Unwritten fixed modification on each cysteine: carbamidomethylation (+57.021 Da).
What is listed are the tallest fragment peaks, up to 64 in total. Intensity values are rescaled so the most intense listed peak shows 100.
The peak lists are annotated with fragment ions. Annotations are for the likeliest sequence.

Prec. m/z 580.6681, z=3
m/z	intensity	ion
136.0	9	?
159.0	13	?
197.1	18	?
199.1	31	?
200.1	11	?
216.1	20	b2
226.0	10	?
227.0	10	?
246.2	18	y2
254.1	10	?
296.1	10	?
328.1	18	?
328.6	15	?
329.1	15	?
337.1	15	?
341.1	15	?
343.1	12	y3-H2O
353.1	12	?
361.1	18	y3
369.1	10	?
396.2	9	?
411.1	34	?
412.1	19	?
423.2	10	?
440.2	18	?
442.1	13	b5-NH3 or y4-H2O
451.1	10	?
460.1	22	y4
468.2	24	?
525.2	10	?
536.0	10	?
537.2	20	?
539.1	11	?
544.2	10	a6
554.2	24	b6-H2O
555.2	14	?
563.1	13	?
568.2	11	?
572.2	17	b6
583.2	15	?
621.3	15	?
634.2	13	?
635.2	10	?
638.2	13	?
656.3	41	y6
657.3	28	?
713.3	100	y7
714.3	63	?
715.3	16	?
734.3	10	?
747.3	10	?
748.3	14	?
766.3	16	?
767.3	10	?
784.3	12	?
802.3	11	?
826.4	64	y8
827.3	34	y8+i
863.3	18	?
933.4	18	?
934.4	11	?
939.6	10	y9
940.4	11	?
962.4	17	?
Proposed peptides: {"TNVGSITQIIGPVVDVK": "99%"}
Precursor error: -0.2 ppm; Explained intensity: 34%; Bonds covered: 9 of 16; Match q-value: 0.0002; Source protein: ATP synthase subunit beta (atpD, Q10Z38); Position in protein: 8-24; Protein's organism: Trichodesmium erythraeum; Neutral mass: 1738.982 Da; Order taken from the database: T1-N2, V3-I6, T7-Q8, P12-V13, V16-K17

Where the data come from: Biological source: Trichodesmium erythraeum IMS101. The sample: strain: IMS101. enzyme=trypsin. The mass spectrometer was Orbitrap Fusion. Low-resolution MS/MS; allow 0.5 m/z on fragment masses.